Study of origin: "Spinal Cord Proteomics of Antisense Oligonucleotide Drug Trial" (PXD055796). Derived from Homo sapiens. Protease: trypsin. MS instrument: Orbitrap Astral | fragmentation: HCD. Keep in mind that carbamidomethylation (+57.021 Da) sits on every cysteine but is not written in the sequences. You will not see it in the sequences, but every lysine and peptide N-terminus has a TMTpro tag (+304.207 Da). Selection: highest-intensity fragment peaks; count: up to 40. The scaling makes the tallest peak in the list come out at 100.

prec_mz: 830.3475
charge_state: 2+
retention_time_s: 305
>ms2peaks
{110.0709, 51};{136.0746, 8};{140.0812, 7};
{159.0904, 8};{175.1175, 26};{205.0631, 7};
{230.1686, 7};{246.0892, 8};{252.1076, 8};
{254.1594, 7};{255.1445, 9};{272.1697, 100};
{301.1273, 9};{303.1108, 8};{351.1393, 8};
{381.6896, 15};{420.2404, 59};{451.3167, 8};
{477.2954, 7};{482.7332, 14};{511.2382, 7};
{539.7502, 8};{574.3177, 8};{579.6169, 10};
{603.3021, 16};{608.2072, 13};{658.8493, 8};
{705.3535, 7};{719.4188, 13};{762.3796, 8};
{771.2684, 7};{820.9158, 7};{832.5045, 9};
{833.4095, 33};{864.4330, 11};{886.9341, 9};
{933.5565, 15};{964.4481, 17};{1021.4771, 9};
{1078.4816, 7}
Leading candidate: DPGMGAMGGM[Oxidation]GGGMGG, probability 80% or DPGMGAMGGMGGGM[Oxidation]GG, probability 15%
Species: Homo sapiens
Matched peaks for the leading candidate: 246.0892 y3-H2O, 303.1108 y4-H2O, 420.2404 b1, 574.3177 b3, 705.3535 b4, 762.3796 b5, 833.4095 b6, 964.4481 b7, 1021.4771 b8, 1078.4816 b9